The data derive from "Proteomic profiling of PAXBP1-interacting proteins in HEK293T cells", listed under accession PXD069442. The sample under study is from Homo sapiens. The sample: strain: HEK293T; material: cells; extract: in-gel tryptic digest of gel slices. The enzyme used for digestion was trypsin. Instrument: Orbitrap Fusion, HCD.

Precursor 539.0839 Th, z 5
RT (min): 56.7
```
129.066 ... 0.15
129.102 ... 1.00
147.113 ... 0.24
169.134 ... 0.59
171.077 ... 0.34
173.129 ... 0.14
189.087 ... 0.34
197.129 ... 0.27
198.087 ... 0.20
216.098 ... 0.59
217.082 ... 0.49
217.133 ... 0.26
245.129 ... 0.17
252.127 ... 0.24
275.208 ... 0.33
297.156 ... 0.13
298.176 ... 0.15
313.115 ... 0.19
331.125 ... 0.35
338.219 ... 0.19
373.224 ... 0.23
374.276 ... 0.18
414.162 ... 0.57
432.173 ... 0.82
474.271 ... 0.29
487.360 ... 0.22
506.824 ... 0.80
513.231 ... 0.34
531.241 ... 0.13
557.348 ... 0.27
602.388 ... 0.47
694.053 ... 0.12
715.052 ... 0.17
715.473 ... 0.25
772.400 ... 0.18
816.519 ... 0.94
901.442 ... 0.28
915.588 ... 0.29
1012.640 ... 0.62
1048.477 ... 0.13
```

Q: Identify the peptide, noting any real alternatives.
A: TDNTVPFKTPSNEM[Oxidation]TPVTIDLVKK
Confidence: firm

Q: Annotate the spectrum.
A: y1-H2O (129.102), y1 (147.113), VP-CO internal (169.134), a2 (189.087), VP internal (197.129), NT-H2O internal (198.087), NT internal (216.098), b2 (217.082), PF-CO internal (217.133), PF internal (245.129), y2 (275.208), TVP internal (298.176), b3-H2O (313.115), b3 (331.125), y9³⁺ (338.219), PFK internal (373.224), y3 (374.276), b4-H2O (414.162), b4 (432.173), PFKT internal (474.271), y4 (487.360), y9²⁺ (506.824), b5-H2O (513.231), b5 (531.241), y10²⁺ (557.348), y5 (602.388), y6 (715.473), y7 (816.519), y8 (915.588), y9 (1012.640)

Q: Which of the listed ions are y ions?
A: y1, y2, y3, y4, y5, y6, y7, y8, y9 and y10.

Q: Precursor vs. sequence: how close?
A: -0.2 ppm, based on a calculated m/z of 539.0840.